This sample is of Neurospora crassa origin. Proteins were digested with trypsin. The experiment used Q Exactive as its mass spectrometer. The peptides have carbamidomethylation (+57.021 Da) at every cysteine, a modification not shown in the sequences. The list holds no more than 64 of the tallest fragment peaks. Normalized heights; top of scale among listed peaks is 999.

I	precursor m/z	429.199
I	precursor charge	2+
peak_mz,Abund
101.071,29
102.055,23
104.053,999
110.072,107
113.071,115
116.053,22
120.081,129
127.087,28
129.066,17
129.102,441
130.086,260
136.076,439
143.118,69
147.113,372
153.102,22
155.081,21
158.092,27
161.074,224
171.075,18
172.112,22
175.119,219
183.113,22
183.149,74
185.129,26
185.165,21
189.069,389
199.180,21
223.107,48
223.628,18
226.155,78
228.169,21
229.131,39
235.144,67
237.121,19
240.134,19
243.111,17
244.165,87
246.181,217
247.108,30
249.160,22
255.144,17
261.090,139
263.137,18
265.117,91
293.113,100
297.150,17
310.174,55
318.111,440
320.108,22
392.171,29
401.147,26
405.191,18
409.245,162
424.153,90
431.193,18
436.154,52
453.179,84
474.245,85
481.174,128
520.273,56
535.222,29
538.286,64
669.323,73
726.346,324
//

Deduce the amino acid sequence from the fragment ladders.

Precursor (2+) at m/z 429.199: neutral mass 856.383 Da.

The y-ion series, read from the C-terminus, with a start of 19.018 (water plus a proton):
y1 147.113: +128.095 = K
y2 246.181: +99.068 = V
y3 409.245: +163.064 = Y
y4 538.286: +129.041 = E
y5 669.323: +131.037 = M
y6 726.346: +57.023 = G
From the last y ion up to MH+: 131.04 = M

Start at 1.007 (a proton) and follow the b series from the N-terminus:
b2 189.069: +188.062 = a gap, perhaps G + M, or S + T
b3 320.108: +131.039 = M

The matching sequence is MGMEYVK, which has a calculated mass of 856.382 Da.

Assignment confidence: 99%
Marked peaks: Imm-M at 104.053; y1-H2O at 129.102; int GME at 318.111; Imm-Y at 136.076; b2 at 189.069; y1 at 147.113; y6 at 726.346; y1-NH3 at 130.086; a2 at 161.074; y2 at 246.181; y3 at 409.245; int ME at 261.090; int GMEY at 481.174; int EY at 293.113; int EY-CO at 265.117; int MEY at 424.153; y5 at 669.323; int YV-CO at 235.144; y4 at 538.286; y4-H2O at 520.273; Imm-E at 102.055; b3 at 320.108; y2-H2O at 228.169; int YV at 263.137